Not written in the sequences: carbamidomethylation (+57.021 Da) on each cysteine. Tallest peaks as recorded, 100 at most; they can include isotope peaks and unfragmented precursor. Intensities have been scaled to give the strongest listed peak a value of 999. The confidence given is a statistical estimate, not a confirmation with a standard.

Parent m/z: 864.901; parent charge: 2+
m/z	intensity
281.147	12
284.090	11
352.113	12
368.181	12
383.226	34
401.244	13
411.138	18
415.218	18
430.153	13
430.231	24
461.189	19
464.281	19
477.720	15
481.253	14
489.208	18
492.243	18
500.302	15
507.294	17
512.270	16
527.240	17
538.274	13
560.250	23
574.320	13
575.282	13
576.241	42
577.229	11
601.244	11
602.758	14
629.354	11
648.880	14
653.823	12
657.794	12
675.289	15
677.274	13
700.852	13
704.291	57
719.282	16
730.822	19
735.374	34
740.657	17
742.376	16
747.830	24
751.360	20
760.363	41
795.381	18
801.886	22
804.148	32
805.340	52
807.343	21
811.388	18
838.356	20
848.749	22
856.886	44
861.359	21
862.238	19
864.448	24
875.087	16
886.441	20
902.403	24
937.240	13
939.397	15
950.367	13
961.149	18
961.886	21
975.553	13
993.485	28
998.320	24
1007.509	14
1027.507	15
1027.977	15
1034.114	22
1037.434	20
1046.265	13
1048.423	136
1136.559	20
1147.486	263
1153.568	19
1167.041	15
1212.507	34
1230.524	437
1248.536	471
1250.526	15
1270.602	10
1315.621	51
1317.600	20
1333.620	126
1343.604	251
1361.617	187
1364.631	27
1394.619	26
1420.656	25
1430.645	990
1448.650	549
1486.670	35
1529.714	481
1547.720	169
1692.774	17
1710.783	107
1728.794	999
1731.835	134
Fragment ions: y2 +VY = 281.147; y3 +S = 368.181; y11 = 1153.568; b5 = 704.291; b6 +T = 805.340; b9 +GGE = 1048.423; b10 +V = 1147.486; b11 +T = 1248.536; b12 +I = 1361.617; b13 +S = 1448.650; b14 +V = 1547.720; y10-H2O = 1007.509; y11-NH3 = 1136.559; b11-H2O = 1230.524; b12-H2O = 1343.604; b13-H2O = 1430.645; b14-H2O = 1529.714; a12 = 1333.620; a13 = 1420.656; prec = 1728.794
Candidate: HDWHQTGGEVTISVY
Match confidence: firm, 99%
Mods: none
Chemical formula: C77H109N21O25
Calculated monoisotopic mass: 1727.7903 Da
Explained intensity: 75%
Bonds covered: 9 of 14
Measured neutral mass: 1727.787 Da
Specificity: one end was not made by the enzyme
Residues whose order the peaks leave open: H1-H4, G7-E9

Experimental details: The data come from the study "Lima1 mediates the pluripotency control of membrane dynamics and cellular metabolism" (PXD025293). The sample was sourced from Mus musculus. The peptides come from proteins digested with trypsin. The experiment used timsTOF Pro as its mass spectrometer. Fragment peaks have been charge-reduced to 1+ wherever their charge could be determined.